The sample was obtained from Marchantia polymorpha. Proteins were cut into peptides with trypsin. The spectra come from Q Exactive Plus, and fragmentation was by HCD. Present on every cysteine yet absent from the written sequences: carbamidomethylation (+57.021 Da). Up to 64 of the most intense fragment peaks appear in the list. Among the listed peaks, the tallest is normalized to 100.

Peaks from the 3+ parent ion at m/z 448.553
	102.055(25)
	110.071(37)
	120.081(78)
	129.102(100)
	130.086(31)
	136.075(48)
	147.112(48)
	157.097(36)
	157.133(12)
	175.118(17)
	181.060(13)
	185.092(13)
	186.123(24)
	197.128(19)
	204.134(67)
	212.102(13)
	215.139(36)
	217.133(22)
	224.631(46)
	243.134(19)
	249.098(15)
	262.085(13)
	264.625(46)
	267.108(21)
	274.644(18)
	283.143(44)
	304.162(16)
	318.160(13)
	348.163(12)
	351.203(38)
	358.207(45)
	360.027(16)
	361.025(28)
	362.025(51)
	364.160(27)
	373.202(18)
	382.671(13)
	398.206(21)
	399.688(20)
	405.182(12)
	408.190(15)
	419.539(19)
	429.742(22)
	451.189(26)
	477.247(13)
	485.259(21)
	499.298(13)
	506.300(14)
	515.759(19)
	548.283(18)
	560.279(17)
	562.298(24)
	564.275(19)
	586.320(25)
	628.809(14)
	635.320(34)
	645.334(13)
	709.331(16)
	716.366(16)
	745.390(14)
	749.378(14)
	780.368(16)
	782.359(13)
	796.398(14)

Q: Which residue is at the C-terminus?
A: K (lysine).

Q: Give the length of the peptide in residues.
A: The peptide is 12 residues long.

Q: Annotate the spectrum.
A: 147.11 y1 +K | 204.13 y2 +G | 351.20 y3 +F | 224.63 y4(2+) +P | 562.30 y5 +N | 709.33 y6 +M[+15.9949] | 780.37 y7 +A | 515.76 y9(2+) +HL | 628.81 y11(2+) +PE | 419.54 y11(3+) | 185.09 b2 +SP | 451.19 b4 +EH | 564.28 b5 +L | 635.32 b6 +A | 318.16 b6(2+) | 782.36 b7 +M[+15.9949] | 129.10 y1-H2O | 130.09 y1-NH3 | 186.12 y2-H2O | 645.33 y6-CH4SO | 716.37 y7-CH4SO | 382.67 b7-H2O(2+) | 157.10 a2 | 364.16 int. PEH | 477.25 int. PEHL | 548.28 int. PEHLA | 102.06 imm E | 110.07 imm H | 120.08 imm F

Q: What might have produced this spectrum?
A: SPEHLAM[+15.9949]NPFGK
Estimated confidence: 99%